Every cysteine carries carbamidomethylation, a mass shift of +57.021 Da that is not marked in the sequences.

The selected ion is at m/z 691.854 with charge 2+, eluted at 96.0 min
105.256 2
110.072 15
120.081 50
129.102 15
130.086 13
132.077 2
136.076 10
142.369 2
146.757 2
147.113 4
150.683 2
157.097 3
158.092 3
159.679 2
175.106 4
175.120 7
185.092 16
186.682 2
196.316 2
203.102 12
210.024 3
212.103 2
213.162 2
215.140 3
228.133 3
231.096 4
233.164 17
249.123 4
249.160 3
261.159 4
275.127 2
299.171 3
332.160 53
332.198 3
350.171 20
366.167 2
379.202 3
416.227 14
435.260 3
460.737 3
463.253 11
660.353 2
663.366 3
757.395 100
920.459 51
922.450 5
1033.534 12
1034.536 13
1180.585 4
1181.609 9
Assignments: {"y1 +R": 175.120, "y6": 660.353, "y7 +P": 757.395, "y7^2": 379.202, "y8 +Y": 920.459, "y8^2": 460.737, "y9 +I": 1033.534, "b2 +TT": 203.102, "b3 +F": 350.171, "b4 +I": 463.253, "y1-17": 158.092, "b2-18": 185.092, "b3-18": 332.160, "a2": 175.106, "a4": 435.260, "int. PN": 212.103, "int. FI-28": 233.164, "int. TF": 249.123, "int. FI": 261.159, "immonium F": 120.081, "immonium Y": 136.076, "y9 iso1": 1034.536}
Proposed peptide: TTFIYPNSNAVR
Match confidence: near certain, 99%
Modifications: none | Formula: C62H95N17O19 | Explained intensity: 76% | Cleavages seen: 6 of 11 | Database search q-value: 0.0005 | From protein: Sua5 YciO YrdC YwlC family protein (EGW01_05800, A0A3N5CEQ0) | Protein's organism: Helicobacter pylori | Observed mass: 1381.693 Da | Residues the ladder does not order: N7-V11

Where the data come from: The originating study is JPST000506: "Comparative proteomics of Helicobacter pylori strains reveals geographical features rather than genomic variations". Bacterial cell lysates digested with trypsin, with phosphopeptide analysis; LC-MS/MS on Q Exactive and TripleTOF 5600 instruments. Recorded for this sample: organism: Helicobacter pylori. Digestion protease: trypsin.